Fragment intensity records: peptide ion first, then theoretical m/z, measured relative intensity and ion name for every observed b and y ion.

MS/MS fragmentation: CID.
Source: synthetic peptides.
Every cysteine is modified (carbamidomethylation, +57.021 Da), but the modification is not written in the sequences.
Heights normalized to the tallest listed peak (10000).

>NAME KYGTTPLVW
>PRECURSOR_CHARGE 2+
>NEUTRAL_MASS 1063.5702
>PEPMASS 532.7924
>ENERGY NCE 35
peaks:
205.097: I = 3818 (y1)
276.145: I = 16 (b5++)
292.166: I = 99 (b2)
304.166: I = 1395 (y2)
324.671: I = 22 (b6++)
349.187: I = 31 (b3)
381.213: I = 74 (b7++)
417.250: I = 220 (y3)
430.747: I = 504 (b8++)
450.235: I = 423 (b4)
514.302: I = 1729 (y4)
551.282: I = 1105 (b5)
615.350: I = 470 (y5)
648.335: I = 34 (b6)
716.398: I = 30 (y6)
761.419: I = 2268 (b7)
773.419: I = 98 (y7)
860.488: I = 10000 (b8)
936.483: I = 20 (y8)
//

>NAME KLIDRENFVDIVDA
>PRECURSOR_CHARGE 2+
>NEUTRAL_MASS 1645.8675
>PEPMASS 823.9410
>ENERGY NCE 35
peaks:
242.186: I = 12 (b2)
304.150: I = 124 (y3)
355.270: I = 85 (b3)
417.234: I = 147 (y4)
435.246: I = 48 (b7++)
470.297: I = 460 (b4)
508.780: I = 219 (b8++)
532.261: I = 139 (y5)
558.314: I = 1044 (b9++)
589.296: I = 60 (y10++)
615.828: I = 3062 (b10++)
626.398: I = 170 (b5)
631.330: I = 97 (y6)
672.370: I = 4841 (b11++)
721.904: I = 8296 (b12++)
755.441: I = 353 (b6)
779.417: I = 10000 (b13++)
869.484: I = 544 (b7)
892.441: I = 71 (y8)
1016.552: I = 778 (b8)
1021.484: I = 15 (y9)
1115.621: I = 1967 (b9)
1177.585: I = 696 (y10)
1230.648: I = 1365 (b10)
1292.612: I = 153 (y11)
1343.732: I = 433 (b11)
1405.696: I = 196 (y12)
1442.800: I = 69 (b12)
1518.780: I = 169 (y13)
1557.827: I = 1 (b13)
//

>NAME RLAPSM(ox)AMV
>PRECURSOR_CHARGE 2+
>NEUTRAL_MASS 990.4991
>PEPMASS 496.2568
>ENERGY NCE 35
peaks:
249.127: I = 329 (y2)
263.161: I = 4 (b5++)
270.192: I = 107 (b2)
320.164: I = 105 (y3)
336.679: I = 206 (b6++)
341.230: I = 1454 (b3)
372.197: I = 2250 (b7++)
437.717: I = 10000 (b8++)
467.199: I = 54 (y4)
525.314: I = 59 (b5)
554.231: I = 27 (y5)
651.284: I = 1199 (y6)
672.350: I = 331 (b6)
722.321: I = 114 (y7)
743.387: I = 2311 (b7)
835.405: I = 2 (y8)
874.427: I = 1073 (b8)
//

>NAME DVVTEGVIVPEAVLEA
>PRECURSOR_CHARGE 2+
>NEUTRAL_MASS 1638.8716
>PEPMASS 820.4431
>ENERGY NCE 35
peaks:
314.171: I = 103 (b3)
332.182: I = 180 (y3)
415.219: I = 77 (b4)
431.250: I = 51 (y4)
502.287: I = 66 (y5)
544.261: I = 186 (b5)
601.283: I = 135 (b6)
631.330: I = 33 (y6)
700.351: I = 1864 (b7)
728.383: I = 10000 (y7)
813.435: I = 132 (b8)
827.451: I = 1245 (y8)
912.504: I = 8379 (b9)
940.535: I = 1295 (y9)
1009.556: I = 56 (b10)
1039.603: I = 138 (y10)
1096.625: I = 295 (y11)
1138.599: I = 76 (b11)
1209.636: I = 126 (b12)
1225.667: I = 62 (y12)
1308.705: I = 591 (b13)
1326.715: I = 234 (y13)
1421.789: I = 507 (b14)
1425.784: I = 7 (y14)
1524.852: I = 2 (y15)
//

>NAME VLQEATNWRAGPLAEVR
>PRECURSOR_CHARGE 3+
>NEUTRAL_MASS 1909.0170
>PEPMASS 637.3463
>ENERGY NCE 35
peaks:
202.119: I = 19 (y3++)
213.160: I = 584 (b2)
274.187: I = 423 (y2)
294.179: I = 18 (y5++)
341.218: I = 654 (b3)
342.706: I = 314 (y6++)
371.216: I = 232 (y7++)
403.230: I = 132 (y3)
470.261: I = 547 (b4)
474.267: I = 268 (y4)
484.785: I = 820 (y9++)
541.298: I = 1135 (b5)
549.788: I = 1001 (b9++)
577.825: I = 1836 (y10++)
585.307: I = 553 (b10++)
587.351: I = 107 (y5)
613.817: I = 426 (b11++)
642.346: I = 42 (b6)
662.344: I = 147 (b12++)
684.404: I = 707 (y6)
685.370: I = 3762 (y12++)
718.886: I = 209 (b13++)
720.889: I = 3049 (y13++)
741.425: I = 436 (y7)
754.404: I = 294 (b14++)
756.389: I = 251 (b7)
785.410: I = 6201 (y14++)
812.462: I = 791 (y8)
818.926: I = 482 (b15++)
849.440: I = 10000 (y15++)
868.460: I = 151 (b16++)
905.982: I = 238 (y16++)
942.468: I = 120 (b8)
968.564: I = 10 (y9)
1098.569: I = 51 (b9)
1169.606: I = 44 (b10)
1226.628: I = 103 (b11)
//

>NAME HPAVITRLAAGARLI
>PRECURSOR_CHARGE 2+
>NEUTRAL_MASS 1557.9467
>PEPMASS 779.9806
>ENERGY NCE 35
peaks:
235.119: I = 1054 (b2)
306.156: I = 511 (b3)
336.214: I = 221 (y7++)
388.232: I = 576 (b7++)
401.287: I = 470 (y3)
405.224: I = 496 (b4)
444.774: I = 150 (b8++)
470.806: I = 304 (y9++)
472.324: I = 624 (y4)
518.309: I = 1345 (b5)
521.330: I = 295 (y10++)
529.346: I = 1030 (y5)
544.322: I = 284 (b11++)
579.841: I = 472 (b12++)
600.383: I = 644 (y6)
619.356: I = 307 (b6)
627.406: I = 258 (y12++)
657.891: I = 10000 (b13++)
662.925: I = 2822 (y13++)
671.420: I = 1315 (y7)
711.451: I = 8813 (y14++)
714.433: I = 8462 (b14++)
784.504: I = 602 (y8)
888.541: I = 344 (b8)
940.605: I = 279 (y9)
959.578: I = 1000 (b9)
1030.616: I = 664 (b10)
1041.653: I = 157 (y10)
1087.637: I = 417 (b11)
1154.737: I = 171 (y11)
1158.674: I = 482 (b12)
1253.805: I = 553 (y12)
1324.842: I = 742 (y13)
//

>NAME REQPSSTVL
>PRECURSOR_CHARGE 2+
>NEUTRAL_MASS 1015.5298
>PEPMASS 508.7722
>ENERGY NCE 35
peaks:
231.170: I = 297 (y2)
256.135: I = 6 (b4++)
286.151: I = 73 (b2)
299.651: I = 39 (b5++)
332.218: I = 97 (y3)
343.167: I = 37 (b6++)
393.691: I = 440 (b7++)
414.210: I = 1205 (b3)
419.250: I = 109 (y4)
443.225: I = 10000 (b8++)
598.294: I = 206 (b5)
603.335: I = 723 (y6)
685.326: I = 263 (b6)
731.393: I = 53 (y7)
786.374: I = 1215 (b7)
860.436: I = 3 (y8)
885.442: I = 1320 (b8)
//

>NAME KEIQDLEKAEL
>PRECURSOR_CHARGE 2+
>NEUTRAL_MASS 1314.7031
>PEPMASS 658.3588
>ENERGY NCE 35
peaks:
258.145: I = 446 (b2)
261.145: I = 159 (y2)
295.163: I = 2 (y5++)
332.182: I = 246 (y3)
364.203: I = 6 (b6++)
371.229: I = 864 (b3)
428.724: I = 29 (b7++)
460.277: I = 1399 (y4)
473.248: I = 15 (y8++)
492.772: I = 332 (b8++)
499.287: I = 412 (b4)
528.290: I = 2590 (b9++)
529.790: I = 39 (y9++)
589.319: I = 888 (y5)
592.812: I = 10000 (b10++)
614.314: I = 1995 (b5)
702.403: I = 1267 (y6)
727.398: I = 1232 (b6)
817.430: I = 1157 (y7)
856.441: I = 3279 (b7)
945.489: I = 586 (y8)
984.536: I = 2358 (b8)
1055.573: I = 1416 (b9)
1058.573: I = 1138 (y9)
1184.616: I = 89 (b10)
1187.615: I = 1140 (y10)
//

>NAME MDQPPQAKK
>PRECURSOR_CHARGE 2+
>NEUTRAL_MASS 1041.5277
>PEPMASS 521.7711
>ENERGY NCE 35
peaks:
247.075: I = 862 (b2)
275.208: I = 687 (y2)
286.182: I = 136 (y5++)
334.708: I = 618 (y6++)
346.245: I = 931 (y3)
375.133: I = 1998 (b3)
398.737: I = 1317 (y7++)
456.251: I = 1729 (y8++)
569.239: I = 487 (b5)
571.356: I = 1655 (y5)
668.409: I = 10000 (y6)
697.297: I = 959 (b6)
768.334: I = 416 (b7)
796.468: I = 965 (y7)
896.429: I = 768 (b8)
911.495: I = 682 (y8)
//

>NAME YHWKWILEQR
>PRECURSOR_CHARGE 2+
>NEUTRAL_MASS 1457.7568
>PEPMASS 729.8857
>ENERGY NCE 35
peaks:
301.130: I = 4802 (b2)
303.178: I = 1738 (y2)
401.195: I = 499 (b5++)
432.220: I = 1686 (y3)
486.785: I = 732 (y7++)
487.209: I = 6045 (b3)
514.279: I = 494 (b7++)
545.304: I = 3069 (y4)
578.801: I = 229 (b8++)
579.825: I = 1500 (y8++)
615.304: I = 3354 (b4)
648.354: I = 4189 (y9++)
658.388: I = 4685 (y5)
801.383: I = 1160 (b5)
844.468: I = 8823 (y6)
914.467: I = 1981 (b6)
972.562: I = 4980 (y7)
1027.551: I = 1193 (b7)
1156.594: I = 2292 (b8)
1158.642: I = 10000 (y8)
1284.652: I = 573 (b9)
1295.701: I = 116 (y9)
//